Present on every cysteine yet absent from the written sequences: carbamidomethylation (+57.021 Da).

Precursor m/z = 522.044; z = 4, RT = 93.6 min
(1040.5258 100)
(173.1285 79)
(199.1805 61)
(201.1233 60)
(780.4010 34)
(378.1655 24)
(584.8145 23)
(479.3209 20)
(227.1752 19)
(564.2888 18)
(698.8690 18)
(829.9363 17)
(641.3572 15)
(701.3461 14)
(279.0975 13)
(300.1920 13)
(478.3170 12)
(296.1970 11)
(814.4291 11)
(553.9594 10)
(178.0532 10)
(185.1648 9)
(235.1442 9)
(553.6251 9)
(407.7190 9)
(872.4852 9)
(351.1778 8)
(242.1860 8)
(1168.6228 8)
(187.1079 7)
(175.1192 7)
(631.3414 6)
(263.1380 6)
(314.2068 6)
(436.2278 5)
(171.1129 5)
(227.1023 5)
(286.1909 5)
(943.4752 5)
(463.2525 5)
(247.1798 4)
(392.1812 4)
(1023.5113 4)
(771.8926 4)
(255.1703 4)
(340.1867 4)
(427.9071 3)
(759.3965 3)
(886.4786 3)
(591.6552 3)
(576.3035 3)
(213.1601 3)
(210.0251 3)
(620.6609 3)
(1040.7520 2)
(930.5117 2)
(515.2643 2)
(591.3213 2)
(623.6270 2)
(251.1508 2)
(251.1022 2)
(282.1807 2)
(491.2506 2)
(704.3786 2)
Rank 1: LLSLVYDIKPELHQNFR (0.99)
Mods: none | Intensity explained: 87% | Bonds covered: 14 of 16 | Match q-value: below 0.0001 | Protein: V-type proton ATPase subunit G (NEMVEDRAFT_v1g191954, A7SP62) | Precursor neutral mass: 2084.147 Da | Residues whose order the peaks leave open: N15-F16
Peaks accounted for:
(1040.5258 100) y8+
(173.1285 79) int. LS-CO
(199.1805 61) a2+
(201.1233 60) int. LS
(780.4010 34) y12++
(378.1655 24) int. VYD
(584.8145 23) y9++
(479.3209 20) ?
(227.1752 19) b2+
(564.2888 18) y4+
(698.8690 18) y11++
(829.9363 17) y13++
(641.3572 15) y10++
(701.3461 14) y5+
(279.0975 13) int. YD
(300.1920 13) int. SLV
(478.3170 12) ?
(296.1970 11) b3-H2O+
(814.4291 11) y6+
(553.9594 10) y13+++ 13C
(178.0532 10) ?
(185.1648 9) int. LV-CO
(235.1442 9) int. VY-CO
(553.6251 9) y13+++
(407.7190 9) y6++
(872.4852 9) ?
(351.1778 8) y5++
(242.1860 8) int. IK
(1168.6228 8) y9+
(187.1079 7) ?
(175.1192 7) y1+
(631.3414 6) ?
(263.1380 6) int. VY
(314.2068 6) b3+
(436.2278 5) y3+
(171.1129 5) ?
(227.1023 5) int. PE
(286.1909 5) ?
(943.4752 5) y7+
(463.2525 5) int. SLVY
(247.1798 4) ?
(392.1812 4) int. YDI
(1023.5113 4) ?
(771.8926 4) y12-NH3++
(255.1703 4) ?
(340.1867 4) int. PEL
(427.9071 3) y10+++
(759.3965 3) ?
(886.4786 3) y14++
(591.6552 3) y14+++ 13C
(576.3035 3) y9-NH3++
(213.1601 3) int. LV
(210.0251 3) ?
(620.6609 3) ?
(1040.7520 2) ?
(930.5117 2) ?
(515.2643 2) ?
(591.3213 2) y14+++
(623.6270 2) ?
(251.1508 2) int. LH
(251.1022 2) int. YD-CO
(282.1807 2) int. SLV-H2O
(491.2506 2) int. LVYD
(704.3786 2) ?

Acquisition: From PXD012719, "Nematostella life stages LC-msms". Sample: Nematostella vectensis. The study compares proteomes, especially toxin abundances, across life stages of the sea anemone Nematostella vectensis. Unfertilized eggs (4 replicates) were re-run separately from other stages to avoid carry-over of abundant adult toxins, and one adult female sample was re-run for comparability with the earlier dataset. Proteolysis: trypsin. MS2 spectra: HCD, acquired on Q Exactive.